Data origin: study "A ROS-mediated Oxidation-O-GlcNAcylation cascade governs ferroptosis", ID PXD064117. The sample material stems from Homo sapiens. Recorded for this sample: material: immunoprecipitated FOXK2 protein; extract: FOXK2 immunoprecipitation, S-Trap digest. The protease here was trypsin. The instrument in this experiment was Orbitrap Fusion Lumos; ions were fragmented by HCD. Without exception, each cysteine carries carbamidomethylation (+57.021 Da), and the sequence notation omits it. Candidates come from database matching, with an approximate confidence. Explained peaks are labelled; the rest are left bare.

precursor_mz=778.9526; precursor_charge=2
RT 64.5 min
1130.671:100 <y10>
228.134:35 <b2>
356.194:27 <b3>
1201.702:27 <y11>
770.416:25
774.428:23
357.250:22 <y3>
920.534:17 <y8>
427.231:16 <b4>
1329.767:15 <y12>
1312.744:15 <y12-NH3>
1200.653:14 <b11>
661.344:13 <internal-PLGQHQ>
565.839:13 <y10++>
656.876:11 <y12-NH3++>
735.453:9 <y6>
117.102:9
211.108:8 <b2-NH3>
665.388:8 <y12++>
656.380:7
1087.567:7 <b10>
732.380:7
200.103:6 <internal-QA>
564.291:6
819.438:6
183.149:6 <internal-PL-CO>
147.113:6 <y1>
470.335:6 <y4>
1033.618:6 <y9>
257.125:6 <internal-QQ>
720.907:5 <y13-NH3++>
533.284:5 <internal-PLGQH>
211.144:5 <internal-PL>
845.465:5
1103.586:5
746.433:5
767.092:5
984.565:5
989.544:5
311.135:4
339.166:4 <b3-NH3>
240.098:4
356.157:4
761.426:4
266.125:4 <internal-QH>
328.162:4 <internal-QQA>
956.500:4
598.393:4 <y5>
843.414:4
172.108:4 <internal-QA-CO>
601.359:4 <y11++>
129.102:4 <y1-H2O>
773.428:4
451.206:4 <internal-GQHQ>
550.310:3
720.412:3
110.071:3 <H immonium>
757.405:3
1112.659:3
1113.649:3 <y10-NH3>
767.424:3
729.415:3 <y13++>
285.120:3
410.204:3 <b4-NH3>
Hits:
1. VQQAPLGQHQLPIK (99%)
Mods: none; Bond coverage: 11 of 13; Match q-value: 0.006; Protein: Forkhead box protein K2 (FOXK2, Q01167); Species: Homo sapiens; Observed mass: 1555.891 Da; Peptide ends: one end was not made by the enzyme; Order not fixed by the main ion series: G7-Q8, P12-I13